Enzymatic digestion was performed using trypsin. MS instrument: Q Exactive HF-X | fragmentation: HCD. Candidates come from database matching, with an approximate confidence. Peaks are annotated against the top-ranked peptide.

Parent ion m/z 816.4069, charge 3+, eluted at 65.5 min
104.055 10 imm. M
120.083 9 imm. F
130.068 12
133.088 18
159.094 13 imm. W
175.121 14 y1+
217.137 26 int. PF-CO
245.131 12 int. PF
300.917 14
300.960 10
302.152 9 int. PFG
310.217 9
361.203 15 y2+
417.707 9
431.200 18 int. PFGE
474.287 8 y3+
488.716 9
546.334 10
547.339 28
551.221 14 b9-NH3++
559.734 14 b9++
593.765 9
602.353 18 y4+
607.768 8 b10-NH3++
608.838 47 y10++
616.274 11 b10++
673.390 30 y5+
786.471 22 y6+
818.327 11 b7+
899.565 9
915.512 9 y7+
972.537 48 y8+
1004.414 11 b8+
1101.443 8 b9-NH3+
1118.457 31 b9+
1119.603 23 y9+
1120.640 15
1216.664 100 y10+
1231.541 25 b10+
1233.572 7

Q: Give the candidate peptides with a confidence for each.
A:
1. MASNHYNWNLPFGELAQLWR, probability 99%

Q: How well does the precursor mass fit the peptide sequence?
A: The m/z calculates to 816.3953, so the error is +14.2 ppm.